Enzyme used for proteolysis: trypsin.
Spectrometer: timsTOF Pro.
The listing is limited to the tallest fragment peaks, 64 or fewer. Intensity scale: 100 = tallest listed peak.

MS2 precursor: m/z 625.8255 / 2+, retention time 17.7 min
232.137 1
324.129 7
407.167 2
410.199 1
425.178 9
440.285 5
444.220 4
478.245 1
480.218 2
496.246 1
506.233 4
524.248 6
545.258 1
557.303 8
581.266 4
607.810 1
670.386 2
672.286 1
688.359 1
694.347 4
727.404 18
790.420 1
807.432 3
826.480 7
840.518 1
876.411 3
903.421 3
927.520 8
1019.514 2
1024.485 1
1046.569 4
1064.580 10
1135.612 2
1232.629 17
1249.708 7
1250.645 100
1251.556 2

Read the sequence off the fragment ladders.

The precursor m/z of 625.8255 at charge 2+ translates to a neutral mass of 1249.636 Da.

The y series goes from the C-terminus, and its starting value is water plus a proton (19.018):
y2 232.137: +213.119 = a gap that may be G + R, or N + V (this step gives no order)
y4 444.220: +212.083 = a gap that may be D + P (this step gives no order)
y5 557.303: +113.083 = L/I
y6 670.386: +113.083 = L/I
y7 727.404: +57.018 = G
y8 826.480: +99.076 = V
y9 927.520: +101.040 = T
y10 1064.580: +137.060 = H
y11 1135.612: +71.032 = A
Last y ion to whole peptide (MH+): 115.03 = D

b ions read from the N-terminal end; the starting point is a proton (1.007):
b? 324.129: +323.122 = a gap that may be H + W (this step gives no order)
b? 425.178: +101.049 = T
b? 524.248: +99.070 = V
b? 581.266: +57.018 = G
b? 694.347: +113.081 = L/I
b? 807.432: +113.085 = L/I
b? 1019.514: +212.082 = a gap that may be D + P (this step gives no order)
From the last b ion to the whole peptide (MH+, less water): 213.12 = a gap that may be G + R, or N + V (this step gives no order)

These singly charged ions give only part of the sequence: DAHTVGLL(212.082 Da)(213.119 Da). I and L are not distinguished.

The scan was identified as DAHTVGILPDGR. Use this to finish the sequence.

PD weighs 212.080, for the gap of 212.082.
GR weighs 213.123, for the gap of 213.119.
Whole peptide: calculated 1249.641 Da, measured 1249.636.

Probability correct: 0.99
Fragment matches: 1250.645 parent; 727.404 y(7); 1064.580 y(10); 425.178 b(4); 557.303 y(5); 927.520 y(9); 826.480 y(8); 324.129 b(3); 524.248 b(5); 506.233 b(5)-H2O; 1046.569 y(10)-H2O; 444.220 y(4); 581.266 b(6); 694.347 b(7); 807.432 b(8); 1135.612 y(11); 670.386 y(6); 407.167 b(4)-H2O; 1019.514 b(10); 232.137 y(2); 496.246 a(5)